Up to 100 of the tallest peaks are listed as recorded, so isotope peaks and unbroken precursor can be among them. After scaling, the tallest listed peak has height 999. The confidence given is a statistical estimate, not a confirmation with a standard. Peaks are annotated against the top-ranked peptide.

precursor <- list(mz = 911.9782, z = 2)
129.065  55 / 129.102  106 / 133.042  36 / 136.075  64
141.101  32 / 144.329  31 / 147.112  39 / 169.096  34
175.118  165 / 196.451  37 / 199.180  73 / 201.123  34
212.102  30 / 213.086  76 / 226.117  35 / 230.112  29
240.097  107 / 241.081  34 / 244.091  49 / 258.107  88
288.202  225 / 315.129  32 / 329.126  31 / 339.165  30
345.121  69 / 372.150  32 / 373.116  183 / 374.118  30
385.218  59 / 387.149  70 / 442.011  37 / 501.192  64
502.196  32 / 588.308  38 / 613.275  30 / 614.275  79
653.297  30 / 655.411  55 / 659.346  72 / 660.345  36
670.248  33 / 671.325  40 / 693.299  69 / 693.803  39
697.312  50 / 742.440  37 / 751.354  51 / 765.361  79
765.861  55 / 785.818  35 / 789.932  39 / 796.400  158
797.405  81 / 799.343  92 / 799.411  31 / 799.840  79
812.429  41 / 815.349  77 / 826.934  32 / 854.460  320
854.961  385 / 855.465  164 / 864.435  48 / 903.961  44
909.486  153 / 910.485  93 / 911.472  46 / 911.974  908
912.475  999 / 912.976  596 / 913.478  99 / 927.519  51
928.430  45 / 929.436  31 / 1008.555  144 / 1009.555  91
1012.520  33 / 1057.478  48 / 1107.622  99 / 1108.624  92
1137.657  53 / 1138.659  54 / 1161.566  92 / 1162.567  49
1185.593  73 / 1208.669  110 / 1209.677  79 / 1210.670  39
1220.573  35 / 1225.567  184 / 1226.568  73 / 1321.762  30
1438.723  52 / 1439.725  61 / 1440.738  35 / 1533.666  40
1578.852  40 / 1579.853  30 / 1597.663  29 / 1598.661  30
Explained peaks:
imm(Y): 136.075
y1: 175.118
a2: 201.123
b3: 385.218
y6: 812.429
y14^2: 854.460
y14^2 isotope: 854.961
y14^2 2nd isotope: 855.465
parent^2: 911.974
parent^2 isotope: 912.475
parent^2 2nd isotope: 912.976
parent^2 3rd isotope: 913.478
y9: 1185.593
y12: 1438.723
y12 isotope: 1439.725
y12 2nd isotope: 1440.738
Sequences that fit:
* DIRPGVPFEPTYIYR	near certain, 99%
Molecular formula: C86H127N21O23; Precursor error: +0.3 ppm; Intensity explained: 44%; Cleavages seen: 5 of 14; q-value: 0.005; Neutral mass: 1821.942 Da

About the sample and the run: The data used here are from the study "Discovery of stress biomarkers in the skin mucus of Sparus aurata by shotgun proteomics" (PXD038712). The sample was obtained from Sparus aurata. Recorded for this sample: material: skin mucus; treatment: repeated net-handling. Enzyme used for proteolysis: trypsin. Instrument: Q Exactive.